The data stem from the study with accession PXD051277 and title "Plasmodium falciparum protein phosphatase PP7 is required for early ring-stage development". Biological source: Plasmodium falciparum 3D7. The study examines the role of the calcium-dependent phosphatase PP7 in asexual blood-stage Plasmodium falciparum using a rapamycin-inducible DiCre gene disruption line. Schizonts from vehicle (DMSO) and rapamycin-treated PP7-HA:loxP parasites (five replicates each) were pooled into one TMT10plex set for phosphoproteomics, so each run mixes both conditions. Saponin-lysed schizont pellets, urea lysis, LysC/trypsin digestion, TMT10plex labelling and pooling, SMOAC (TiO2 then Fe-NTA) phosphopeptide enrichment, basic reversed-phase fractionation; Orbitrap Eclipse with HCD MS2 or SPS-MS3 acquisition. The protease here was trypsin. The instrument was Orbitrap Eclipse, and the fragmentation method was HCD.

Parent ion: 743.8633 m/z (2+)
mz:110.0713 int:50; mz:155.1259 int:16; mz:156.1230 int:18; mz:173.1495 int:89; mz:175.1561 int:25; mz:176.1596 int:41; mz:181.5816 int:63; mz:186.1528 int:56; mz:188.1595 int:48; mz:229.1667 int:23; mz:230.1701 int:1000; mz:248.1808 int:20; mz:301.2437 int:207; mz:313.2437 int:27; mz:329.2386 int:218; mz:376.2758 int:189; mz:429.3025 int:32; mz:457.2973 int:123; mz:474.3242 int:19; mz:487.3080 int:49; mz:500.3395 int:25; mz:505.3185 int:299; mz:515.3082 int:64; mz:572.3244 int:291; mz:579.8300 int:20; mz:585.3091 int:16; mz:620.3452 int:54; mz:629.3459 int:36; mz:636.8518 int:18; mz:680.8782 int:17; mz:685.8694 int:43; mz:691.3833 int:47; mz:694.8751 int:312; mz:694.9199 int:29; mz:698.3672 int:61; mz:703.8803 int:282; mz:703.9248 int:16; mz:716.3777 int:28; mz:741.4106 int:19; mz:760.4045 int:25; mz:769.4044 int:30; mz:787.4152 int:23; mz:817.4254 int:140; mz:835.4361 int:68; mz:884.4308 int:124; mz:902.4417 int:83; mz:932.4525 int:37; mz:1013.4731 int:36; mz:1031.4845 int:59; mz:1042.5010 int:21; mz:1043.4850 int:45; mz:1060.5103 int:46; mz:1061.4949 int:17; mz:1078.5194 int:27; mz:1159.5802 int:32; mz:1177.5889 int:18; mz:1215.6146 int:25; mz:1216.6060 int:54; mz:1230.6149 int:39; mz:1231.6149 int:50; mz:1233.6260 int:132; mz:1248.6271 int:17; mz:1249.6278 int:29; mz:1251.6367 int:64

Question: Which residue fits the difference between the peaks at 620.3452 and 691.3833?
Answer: Difference 71.0381, in line with alanine (A) (residue mass 71.0371).

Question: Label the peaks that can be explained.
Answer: 230.1701 intact tag, 301.2437 a1, 329.2386 b1, 376.2758 y1, 429.3025 a2, 457.2973 b2, 487.3080 y2-H2O, 505.3185 y2, 572.3244 b3, 620.3452 y3, 629.3459 b4, 691.3833 y4, 694.8751 precursor-H3PO4^2, 698.3672 b5-H3PO4, 760.4045 y5-H3PO4, 769.4044 b6-H3PO4, 817.4254 y6-H3PO4, 884.4308 b7-H3PO4, 932.4525 y7-H3PO4, 1013.4731 b8-H3PO4, 1060.5103 y8-H3PO4

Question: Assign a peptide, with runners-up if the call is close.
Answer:
#1 [TMT6plex]-VQDGS[Phospho]ADEK[TMT6plex]	99%